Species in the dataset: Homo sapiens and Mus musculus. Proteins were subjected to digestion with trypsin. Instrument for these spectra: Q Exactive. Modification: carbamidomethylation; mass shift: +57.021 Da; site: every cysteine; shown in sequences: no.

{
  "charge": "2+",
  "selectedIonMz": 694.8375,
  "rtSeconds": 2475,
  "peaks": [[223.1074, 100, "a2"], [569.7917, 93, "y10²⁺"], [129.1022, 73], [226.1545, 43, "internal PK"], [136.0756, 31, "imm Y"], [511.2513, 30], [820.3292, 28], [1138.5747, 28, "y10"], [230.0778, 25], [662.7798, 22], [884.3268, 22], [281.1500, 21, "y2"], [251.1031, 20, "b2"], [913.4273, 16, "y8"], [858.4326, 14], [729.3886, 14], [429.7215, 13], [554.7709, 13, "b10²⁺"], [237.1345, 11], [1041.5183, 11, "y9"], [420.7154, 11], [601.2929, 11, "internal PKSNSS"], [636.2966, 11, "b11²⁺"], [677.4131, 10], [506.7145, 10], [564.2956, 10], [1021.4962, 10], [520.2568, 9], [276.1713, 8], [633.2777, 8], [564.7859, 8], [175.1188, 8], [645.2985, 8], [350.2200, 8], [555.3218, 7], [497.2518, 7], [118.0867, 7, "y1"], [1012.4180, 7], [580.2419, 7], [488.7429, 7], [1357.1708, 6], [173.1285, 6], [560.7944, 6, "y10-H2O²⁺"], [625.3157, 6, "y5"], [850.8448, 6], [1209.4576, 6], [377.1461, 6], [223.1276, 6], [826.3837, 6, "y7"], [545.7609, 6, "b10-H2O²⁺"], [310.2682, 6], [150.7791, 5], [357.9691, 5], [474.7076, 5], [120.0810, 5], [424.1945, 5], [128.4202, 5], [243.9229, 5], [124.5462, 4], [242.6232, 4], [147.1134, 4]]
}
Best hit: SYPKSNSSKEYV (prob. 99%)
Formula: C61H93N15O22; Matched intensity: 47%; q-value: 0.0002; Neutral mass: 1387.660 Da; Stretches of unproven order: S1-Y2, N6-S7, S8-E10